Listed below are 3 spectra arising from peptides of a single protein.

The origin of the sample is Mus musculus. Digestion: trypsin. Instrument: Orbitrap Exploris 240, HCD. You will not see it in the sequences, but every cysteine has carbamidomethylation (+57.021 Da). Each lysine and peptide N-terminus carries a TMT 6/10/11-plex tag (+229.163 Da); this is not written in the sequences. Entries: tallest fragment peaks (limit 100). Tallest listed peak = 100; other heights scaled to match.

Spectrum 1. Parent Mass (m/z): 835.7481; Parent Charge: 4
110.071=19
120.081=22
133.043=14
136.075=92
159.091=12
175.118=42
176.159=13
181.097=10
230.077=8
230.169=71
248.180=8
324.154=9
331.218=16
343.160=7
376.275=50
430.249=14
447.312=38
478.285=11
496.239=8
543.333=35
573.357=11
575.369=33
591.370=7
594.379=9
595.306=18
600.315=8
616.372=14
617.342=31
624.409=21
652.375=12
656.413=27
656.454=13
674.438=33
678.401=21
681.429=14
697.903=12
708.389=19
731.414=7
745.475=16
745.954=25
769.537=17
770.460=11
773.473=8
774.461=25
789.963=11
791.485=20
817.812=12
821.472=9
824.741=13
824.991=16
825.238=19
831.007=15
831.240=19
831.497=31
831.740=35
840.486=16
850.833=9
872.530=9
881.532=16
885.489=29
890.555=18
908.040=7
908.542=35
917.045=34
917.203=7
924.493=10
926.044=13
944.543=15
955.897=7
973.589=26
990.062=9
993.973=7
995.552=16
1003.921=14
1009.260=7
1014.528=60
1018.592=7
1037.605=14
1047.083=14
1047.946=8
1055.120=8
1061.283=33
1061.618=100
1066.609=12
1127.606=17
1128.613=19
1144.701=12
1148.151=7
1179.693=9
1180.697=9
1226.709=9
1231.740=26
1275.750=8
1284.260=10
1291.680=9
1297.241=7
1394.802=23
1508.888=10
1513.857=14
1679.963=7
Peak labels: 120.081 is imm F, 136.075 is imm Y, 175.118 is y1, 230.169 is whole tag, 331.218 is b1, 478.285 is b2, 573.357 is b3-18, 591.370 is b3, 600.315 is y5-17, 616.372 is y9^2, 617.342 is y5, 624.409 is b7^2, 678.401 is b4, 681.429 is b8^2, 697.903 is y10^2, 745.954 is b9^2, 773.473 is b5-18, 774.461 is b10^2, 789.963 is y12^2, 791.485 is b5, 831.007 is b11^2, 831.240 is precursor-18^4, 831.497 is precursor-17^4, 840.486 is y13^2, 881.532 is b12^2, 890.555 is b6, 908.040 is b13-18^2, 908.542 is b19^3, 917.045 is b13^2, 917.203 is y21^3, 973.589 is b14^2, 990.062 is y16^2, 1003.921 is y23^3, 1047.083 is y17^2, 1055.120 is b15^2, 1144.701 is y8, 1231.740 is y9, 1394.802 is y10, 1679.963 is y13
Top candidate: TFLSIVKNEGITALYSGLKPTMIR
Reliability: 0.99
Also possible: none
Probably co-isolated: EAILNDEIYCPPETAVLLASYAVQAK (4+), giving 376.275 is y1, 430.249 is b2, 447.312 is y2, 543.333 is b3, 575.369 is y3, 656.413 is b4, 674.438 is y4, 745.475 is y5, 770.460 is b5, 885.489 is b6, 1014.528 is b7, 1066.609 is y8, 1127.606 is b8, 1179.693 is y9

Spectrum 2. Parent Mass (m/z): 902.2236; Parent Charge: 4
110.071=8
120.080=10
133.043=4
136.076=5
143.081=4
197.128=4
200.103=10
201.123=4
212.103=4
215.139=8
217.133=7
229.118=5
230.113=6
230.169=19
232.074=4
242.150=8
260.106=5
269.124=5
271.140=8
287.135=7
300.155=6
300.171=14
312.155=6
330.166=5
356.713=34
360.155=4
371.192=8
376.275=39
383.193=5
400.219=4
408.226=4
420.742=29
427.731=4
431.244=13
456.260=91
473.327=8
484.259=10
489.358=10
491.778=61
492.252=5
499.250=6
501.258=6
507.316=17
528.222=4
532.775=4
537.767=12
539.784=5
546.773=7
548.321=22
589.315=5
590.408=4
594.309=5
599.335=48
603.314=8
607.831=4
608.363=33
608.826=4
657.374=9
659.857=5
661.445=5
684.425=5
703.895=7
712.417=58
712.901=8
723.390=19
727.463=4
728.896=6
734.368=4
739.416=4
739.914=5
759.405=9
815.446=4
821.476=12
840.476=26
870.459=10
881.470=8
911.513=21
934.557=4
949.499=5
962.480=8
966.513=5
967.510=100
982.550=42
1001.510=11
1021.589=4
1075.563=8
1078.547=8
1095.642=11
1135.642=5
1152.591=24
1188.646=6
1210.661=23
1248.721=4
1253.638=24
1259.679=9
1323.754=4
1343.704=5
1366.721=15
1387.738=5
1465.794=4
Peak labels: 120.080 is imm F, 133.043 is imm C(cam), 143.081 is internal AA, 197.128 is internal LT-18, 200.103 is internal QA, 201.123 is internal ID-28, 212.103 is internal NP, 215.139 is internal LT, 229.118 is internal ID, 230.113 is internal TAG, 230.169 is whole tag, 232.074 is internal AC, 242.150 is internal IQ, 260.106 is internal CV, 269.124 is internal TGQ-18, 271.140 is internal QAA, 287.135 is internal TGQ, 300.155 is internal AID, 312.155 is internal DLT-18, 330.166 is internal DLT, 360.155 is internal PFD, 371.192 is internal AAID, 376.275 is y1, 400.219 is internal LTGQ, 431.244 is b2, 484.259 is y6^2, 507.316 is y2, 599.335 is b4, 608.363 is y3, 684.425 is a5, 712.417 is b5, 723.390 is y4, 840.476 is b6, 870.459 is y5, 911.513 is b7, 949.499 is y6-18, 967.510 is y6, 982.550 is b8, 1078.547 is y7-17, 1095.642 is b9, 1152.591 is y8, 1210.661 is b10, 1253.638 is y9, 1323.754 is b11, 1366.721 is y10, 1465.794 is y11
Top candidate: SNPAIQAAIDLTAGAAGGTACVLTGQPFDTMK
Reliability: 0.99
Also possible: none

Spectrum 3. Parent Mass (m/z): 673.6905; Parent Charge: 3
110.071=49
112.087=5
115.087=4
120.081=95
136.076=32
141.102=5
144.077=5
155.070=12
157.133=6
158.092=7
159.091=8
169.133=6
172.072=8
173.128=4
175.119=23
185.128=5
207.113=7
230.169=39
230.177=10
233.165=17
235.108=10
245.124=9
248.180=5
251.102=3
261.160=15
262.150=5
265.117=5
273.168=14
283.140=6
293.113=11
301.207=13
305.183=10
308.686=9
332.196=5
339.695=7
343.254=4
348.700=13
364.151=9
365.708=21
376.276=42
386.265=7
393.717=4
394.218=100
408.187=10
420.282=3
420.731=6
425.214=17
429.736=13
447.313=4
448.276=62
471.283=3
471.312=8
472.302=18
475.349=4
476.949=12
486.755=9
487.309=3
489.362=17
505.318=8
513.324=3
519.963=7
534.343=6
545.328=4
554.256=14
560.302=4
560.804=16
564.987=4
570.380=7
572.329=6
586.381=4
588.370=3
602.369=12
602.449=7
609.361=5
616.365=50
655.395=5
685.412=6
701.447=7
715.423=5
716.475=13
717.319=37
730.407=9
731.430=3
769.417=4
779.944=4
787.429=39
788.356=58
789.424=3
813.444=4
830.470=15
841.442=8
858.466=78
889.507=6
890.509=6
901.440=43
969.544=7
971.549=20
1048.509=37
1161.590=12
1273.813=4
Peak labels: 112.087 is imm R-17, 120.081 is imm F, 136.076 is imm Y, 144.077 is internal NG-28, 157.133 is internal AL-28, 158.092 is y1-17, 172.072 is internal NG, 175.119 is y1, 185.128 is internal AL, 207.113 is internal AY-28, 230.169 is whole tag, 233.165 is internal LF-28, 235.108 is internal AY, 245.124 is y2-17, 251.102 is internal YS, 261.160 is internal LF, 262.150 is y2, 265.117 is internal YE-28, 283.140 is internal PAN, 293.113 is internal YE, 301.207 is b1, 332.196 is internal ALF, 364.151 is internal AYE, 408.187 is y3-17, 420.282 is a2, 425.214 is y3, 448.276 is b2, 545.328 is b3, 554.256 is y4, 588.370 is a4, 616.365 is b4, 717.319 is y5, 730.407 is b5, 769.417 is b6-18, 787.429 is b6, 788.356 is y6, 830.470 is a7, 841.442 is b7-17, 858.466 is b7, 901.440 is y7, 971.549 is b8, 1048.509 is y8, 1161.590 is y9
Top candidate: AFPANGALFLAYEYSR
Reliability: 0.99
Also possible: none

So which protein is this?
Mitochondrial ornithine transporter 1 (Slc25a15, Q9WVD5).

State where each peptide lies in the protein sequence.
SNPAIQAAIDLTAGAAGGTACVLTGQPFDTMK (3-34), TFLSIVKNEGITALYSGLKPTMIR (252-275), AFPANGALFLAYEYSR (276-291).

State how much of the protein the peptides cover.
24%, that is 72 of 301 residues.